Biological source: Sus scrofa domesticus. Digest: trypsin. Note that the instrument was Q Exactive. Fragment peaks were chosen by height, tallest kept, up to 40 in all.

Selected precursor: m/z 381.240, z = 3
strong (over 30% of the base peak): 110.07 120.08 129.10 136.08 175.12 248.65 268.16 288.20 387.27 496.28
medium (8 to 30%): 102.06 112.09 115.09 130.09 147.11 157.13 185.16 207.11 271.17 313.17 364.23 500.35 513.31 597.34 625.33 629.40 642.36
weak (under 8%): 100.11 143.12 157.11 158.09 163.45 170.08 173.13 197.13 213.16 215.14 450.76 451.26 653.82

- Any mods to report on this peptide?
  No modifications to list.

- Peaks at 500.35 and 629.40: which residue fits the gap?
  Taking the difference yields 129.05, in agreement with glutamate (E), residue mass 129.04.

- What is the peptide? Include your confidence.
  KRLDELVLR - confident, 99%

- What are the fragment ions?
  102.06 = imm(E) | 112.09 = imm(R-NH3) | 157.11 = y1-H2O | 158.09 = y1-NH3 | 175.12 = y1 | 185.16 = internal LV-CO | 213.16 = internal LV | 248.65 = b4-NH3++ | 271.17 = y2-NH3 | 288.20 = y2 | 313.17 = b5-NH3++ | 387.27 = y3 | 496.28 = b4-NH3 | 500.35 = y4 | 513.31 = b4 | 625.33 = b5-NH3 | 629.40 = y5 | 642.36 = b5

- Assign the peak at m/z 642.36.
  m/z 642.36 is assigned as b5, that is, the first 5 residues (KRLDE), charge 1+.

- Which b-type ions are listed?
  b4 and b5.